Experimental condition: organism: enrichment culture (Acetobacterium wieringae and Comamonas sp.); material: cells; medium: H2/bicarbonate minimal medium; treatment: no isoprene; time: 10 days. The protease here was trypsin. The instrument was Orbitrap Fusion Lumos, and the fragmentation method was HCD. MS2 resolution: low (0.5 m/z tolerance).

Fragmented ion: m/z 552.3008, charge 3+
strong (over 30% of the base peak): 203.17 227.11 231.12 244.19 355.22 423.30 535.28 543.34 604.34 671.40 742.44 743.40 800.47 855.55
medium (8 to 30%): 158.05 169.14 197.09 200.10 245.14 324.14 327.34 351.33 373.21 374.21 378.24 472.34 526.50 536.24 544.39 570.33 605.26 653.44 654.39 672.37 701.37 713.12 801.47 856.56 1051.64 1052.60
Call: MVFPEPVIAQAVEPK
Estimated confidence: 99%
Could also be: nothing close
Neutral mass: 1653.881 Da
What each peak is:
* 742.44 = y7
* 244.19 = y2
* 855.55 = y8
* 543.34 = y5
* 800.47 = b7
* 671.40 = y6
* 604.34 = b5
* 203.17 = a2
* 743.40 = y7 13C
* 231.12 = b2
* 355.22 = y3-H2O
* 856.56 = y8 13C
* 1051.64 = y10
* 526.50 = y10^2+
* 654.39 = y6-NH3
* 472.34 = y4
* 378.24 = b3
* 1052.60 = y10 13C
* 672.37 = y6 13C
* 801.47 = b7 13C
* 544.39 = y5 13C
* 701.37 = b6
* 373.21 = y3
* 713.12 = y13^2+
* 605.26 = b5 13C
* 653.44 = y6-H2O
* 351.33 = b6^2+